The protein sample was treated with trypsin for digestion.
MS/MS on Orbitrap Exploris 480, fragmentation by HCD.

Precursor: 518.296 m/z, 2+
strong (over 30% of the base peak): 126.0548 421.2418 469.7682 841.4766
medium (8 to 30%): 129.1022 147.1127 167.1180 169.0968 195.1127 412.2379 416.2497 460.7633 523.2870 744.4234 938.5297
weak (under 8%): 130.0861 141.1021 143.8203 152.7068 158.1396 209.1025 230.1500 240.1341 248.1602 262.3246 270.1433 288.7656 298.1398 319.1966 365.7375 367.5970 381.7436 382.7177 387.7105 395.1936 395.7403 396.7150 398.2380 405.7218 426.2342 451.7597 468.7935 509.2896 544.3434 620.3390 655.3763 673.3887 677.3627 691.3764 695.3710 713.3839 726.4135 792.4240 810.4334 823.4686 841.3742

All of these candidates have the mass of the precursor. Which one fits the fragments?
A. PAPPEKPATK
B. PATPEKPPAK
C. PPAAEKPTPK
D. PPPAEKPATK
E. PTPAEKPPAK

D. b and y ions with a match: 10 for A, 5 for B, 9 for C, 13 for D and 3 for E.

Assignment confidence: secure
Assignments: {"y1-H2O": 129.1022, "y1-NH3": 130.0861, "int(PA-CO)": 141.1021, "y1": 147.1127, "a2": 167.1180, "int(PA)": 169.0968, "b2": 195.1127, "y2-H2O": 230.1500, "y2": 248.1602, "int(PAT)": 270.1433, "int(PAE)": 298.1398, "y3": 319.1966, "int(PPAE)": 395.1936, "y4-H2O": 398.2380, "y8-H2O 2+": 412.2379, "y4": 416.2497, "y8 2+": 421.2418, "int(PAEK)": 426.2342, "y9-H2O 2+": 460.7633, "y9 2+": 469.7682, "precursor-H2O 2+": 509.2896, "int(PPAEK)": 523.2870, "y5": 544.3434, "b6": 620.3390, "y6-H2O": 655.3763, "y6": 673.3887, "y7-H2O": 726.4135, "y7": 744.4234, "y8-H2O": 823.4686, "y8": 841.4766, "y9": 938.5297}